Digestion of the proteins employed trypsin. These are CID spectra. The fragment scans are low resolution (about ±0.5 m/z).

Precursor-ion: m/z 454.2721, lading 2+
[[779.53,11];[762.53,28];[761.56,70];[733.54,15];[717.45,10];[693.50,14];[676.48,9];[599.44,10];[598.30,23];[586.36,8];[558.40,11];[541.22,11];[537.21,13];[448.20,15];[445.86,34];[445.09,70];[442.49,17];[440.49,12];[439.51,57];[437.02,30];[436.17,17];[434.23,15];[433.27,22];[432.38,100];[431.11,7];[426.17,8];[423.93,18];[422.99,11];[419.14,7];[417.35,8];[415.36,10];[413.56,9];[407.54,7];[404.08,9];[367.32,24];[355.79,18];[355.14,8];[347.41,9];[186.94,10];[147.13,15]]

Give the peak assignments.
| m/z | ion |
|---|---|
| 147.13 | y1 |
| 347.41 | y6²⁺ |
| 367.32 | y3 |
| 445.09 | parent-H2O²⁺ |
| 537.21 | y5 |
| 541.22 | b5 |
| 598.30 | b6 |
| 599.44 | b6 M+1 |
| 676.48 | y6-NH3 |
| 693.50 | y6 |
| 761.56 | b7 |
| 762.53 | b7 M+1 |

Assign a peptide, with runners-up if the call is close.
TIRGLGYK
Conf.: firm

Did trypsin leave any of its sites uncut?
1: after R3.